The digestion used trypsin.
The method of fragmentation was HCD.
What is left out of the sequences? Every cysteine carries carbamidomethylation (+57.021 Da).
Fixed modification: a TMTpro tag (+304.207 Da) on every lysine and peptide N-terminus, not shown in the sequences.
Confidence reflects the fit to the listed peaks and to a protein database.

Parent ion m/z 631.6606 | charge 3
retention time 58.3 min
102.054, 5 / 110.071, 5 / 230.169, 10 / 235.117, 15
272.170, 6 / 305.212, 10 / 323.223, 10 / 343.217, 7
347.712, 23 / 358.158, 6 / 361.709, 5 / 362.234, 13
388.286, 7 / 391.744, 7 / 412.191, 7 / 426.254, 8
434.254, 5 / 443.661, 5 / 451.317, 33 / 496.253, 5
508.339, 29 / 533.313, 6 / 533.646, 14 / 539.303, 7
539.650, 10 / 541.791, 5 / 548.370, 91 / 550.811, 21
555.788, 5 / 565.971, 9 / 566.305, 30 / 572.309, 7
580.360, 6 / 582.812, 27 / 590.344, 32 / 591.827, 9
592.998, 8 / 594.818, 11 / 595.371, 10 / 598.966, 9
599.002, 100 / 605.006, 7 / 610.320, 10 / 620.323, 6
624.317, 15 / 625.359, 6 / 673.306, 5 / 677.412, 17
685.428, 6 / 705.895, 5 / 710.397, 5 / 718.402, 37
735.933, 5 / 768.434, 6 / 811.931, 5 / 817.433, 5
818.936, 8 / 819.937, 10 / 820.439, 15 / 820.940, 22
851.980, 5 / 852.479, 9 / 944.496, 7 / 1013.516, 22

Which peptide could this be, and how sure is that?
GLDQPES[+79.9663]PHPK 99%

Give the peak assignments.
Imm-E 102.05
Imm-H 110.07
int PH 235.12
whole tag 305.21
y3++ 343.22
b1 362.23
y4++ 391.74
y5-H3PO4++ 426.25
y1 451.32
y7-H3PO4++ 539.30
y2 548.37
b3 590.34
parent-H3PO4+++ 599.00
b9-H3PO4++ 624.32
b9++ 673.31
y3 685.43
b4 718.40
b6 944.50
b7-H3PO4 1013.52

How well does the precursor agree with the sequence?
The calculated m/z comes out at 631.6636, for an error of -4.8 ppm.

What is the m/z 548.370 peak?
m/z 548.370 represents y2, namely the last 2 residues (PK), charge 1+.